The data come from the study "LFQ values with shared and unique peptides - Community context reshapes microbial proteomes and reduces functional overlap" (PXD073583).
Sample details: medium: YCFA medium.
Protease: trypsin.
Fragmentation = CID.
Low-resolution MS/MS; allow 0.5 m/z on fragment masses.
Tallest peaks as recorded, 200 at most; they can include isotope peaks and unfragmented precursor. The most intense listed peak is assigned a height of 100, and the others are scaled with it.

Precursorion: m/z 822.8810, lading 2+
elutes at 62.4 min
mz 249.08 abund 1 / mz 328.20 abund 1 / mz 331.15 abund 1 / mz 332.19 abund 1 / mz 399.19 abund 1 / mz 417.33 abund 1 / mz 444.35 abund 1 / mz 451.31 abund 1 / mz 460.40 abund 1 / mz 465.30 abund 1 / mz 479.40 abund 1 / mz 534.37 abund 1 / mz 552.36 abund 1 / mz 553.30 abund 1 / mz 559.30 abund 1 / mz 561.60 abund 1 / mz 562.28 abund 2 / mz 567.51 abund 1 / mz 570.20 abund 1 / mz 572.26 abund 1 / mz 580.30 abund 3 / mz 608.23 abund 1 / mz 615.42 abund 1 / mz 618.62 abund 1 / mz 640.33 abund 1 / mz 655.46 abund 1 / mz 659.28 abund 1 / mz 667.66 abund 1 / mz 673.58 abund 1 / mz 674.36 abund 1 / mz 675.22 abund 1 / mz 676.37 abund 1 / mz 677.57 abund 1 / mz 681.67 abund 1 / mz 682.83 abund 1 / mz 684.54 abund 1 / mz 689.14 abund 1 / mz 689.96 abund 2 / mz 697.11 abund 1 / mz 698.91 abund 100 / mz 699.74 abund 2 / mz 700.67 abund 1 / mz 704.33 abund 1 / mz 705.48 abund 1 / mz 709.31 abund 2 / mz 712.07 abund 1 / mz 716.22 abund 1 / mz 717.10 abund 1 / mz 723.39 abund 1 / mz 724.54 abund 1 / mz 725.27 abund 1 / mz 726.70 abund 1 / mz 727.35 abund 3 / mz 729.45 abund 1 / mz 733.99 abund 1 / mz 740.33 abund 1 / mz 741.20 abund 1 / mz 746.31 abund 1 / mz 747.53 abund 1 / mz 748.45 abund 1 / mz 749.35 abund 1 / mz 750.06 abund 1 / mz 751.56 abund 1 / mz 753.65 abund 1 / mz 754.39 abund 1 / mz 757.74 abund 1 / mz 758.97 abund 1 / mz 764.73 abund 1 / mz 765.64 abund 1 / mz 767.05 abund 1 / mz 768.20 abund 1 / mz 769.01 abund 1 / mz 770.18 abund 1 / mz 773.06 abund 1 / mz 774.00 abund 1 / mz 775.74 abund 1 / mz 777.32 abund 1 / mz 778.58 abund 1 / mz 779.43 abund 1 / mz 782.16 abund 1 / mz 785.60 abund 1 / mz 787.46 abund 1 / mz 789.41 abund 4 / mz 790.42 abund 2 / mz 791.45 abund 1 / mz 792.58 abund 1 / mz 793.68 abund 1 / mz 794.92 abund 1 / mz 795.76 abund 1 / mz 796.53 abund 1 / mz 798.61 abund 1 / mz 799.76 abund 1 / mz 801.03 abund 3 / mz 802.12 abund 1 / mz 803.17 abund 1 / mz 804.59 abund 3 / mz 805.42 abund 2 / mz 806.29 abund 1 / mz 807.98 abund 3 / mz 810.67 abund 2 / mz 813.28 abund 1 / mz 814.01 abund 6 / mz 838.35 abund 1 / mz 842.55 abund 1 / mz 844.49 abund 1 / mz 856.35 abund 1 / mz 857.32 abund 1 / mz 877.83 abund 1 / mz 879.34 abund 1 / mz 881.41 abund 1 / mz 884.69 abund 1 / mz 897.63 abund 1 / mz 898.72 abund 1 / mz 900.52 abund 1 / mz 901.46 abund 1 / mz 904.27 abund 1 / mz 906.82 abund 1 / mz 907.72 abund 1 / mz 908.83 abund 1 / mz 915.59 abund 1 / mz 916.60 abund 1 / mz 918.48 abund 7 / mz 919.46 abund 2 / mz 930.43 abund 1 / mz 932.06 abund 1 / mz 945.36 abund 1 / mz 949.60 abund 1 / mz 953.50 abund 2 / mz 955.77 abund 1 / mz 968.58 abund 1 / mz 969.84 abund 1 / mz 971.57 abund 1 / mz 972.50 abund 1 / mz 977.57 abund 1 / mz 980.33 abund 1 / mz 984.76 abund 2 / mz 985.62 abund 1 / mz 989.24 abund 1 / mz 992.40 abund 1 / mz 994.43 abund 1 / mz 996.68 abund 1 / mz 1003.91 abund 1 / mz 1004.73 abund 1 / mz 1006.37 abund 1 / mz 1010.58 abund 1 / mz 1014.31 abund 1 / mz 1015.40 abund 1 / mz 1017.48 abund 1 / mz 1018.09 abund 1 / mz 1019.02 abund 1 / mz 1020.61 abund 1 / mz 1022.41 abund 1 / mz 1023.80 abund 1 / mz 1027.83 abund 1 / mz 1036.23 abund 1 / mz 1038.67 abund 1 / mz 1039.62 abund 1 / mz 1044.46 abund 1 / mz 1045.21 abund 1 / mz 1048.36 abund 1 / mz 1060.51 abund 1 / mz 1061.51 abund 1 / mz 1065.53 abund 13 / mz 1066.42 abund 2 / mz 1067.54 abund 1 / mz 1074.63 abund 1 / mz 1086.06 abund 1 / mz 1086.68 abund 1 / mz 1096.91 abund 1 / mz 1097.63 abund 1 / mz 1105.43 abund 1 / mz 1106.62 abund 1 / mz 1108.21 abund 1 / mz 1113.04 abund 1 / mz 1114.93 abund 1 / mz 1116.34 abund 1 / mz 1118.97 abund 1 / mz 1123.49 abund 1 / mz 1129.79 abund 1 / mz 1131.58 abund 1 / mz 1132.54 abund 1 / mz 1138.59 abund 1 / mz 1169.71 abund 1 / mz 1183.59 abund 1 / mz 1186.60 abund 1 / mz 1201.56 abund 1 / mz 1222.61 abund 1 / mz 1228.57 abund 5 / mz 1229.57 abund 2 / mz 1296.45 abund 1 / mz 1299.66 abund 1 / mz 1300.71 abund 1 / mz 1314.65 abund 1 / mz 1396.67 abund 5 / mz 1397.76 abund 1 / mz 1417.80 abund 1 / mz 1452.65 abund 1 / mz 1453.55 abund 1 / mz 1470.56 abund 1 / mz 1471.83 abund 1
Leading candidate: FTPAYFEDDDLGVR
Confidence: 0.99
Modifications: none
Chemical formula: C75H105N17O25
Precursor error: +0.4 ppm
Source protein: Glycosyltransferase, GT2 family (SAMN02745229_02761, A0A1M5ZW63)
Protein positions: 336-349
Measured neutral mass: 1643.747 Da
Order not shown by the fragments: F1-T2, P3-A4, D8-R14
Fragment assignments:
562.28,b5-H2O+
580.30,b5+
689.96,y12-H2O++
698.91,y12++
709.31,b6-H2O+
727.35,b6+
789.41,y7+
790.42,y7+ isotope
814.01,p-H2O++
918.48,y8+
919.46,y8+ isotope
1065.53,y9+
1066.42,y9+ isotope
1228.57,y10+
1229.57,y10+ isotope
1396.67,y12+
1397.76,y12+ isotope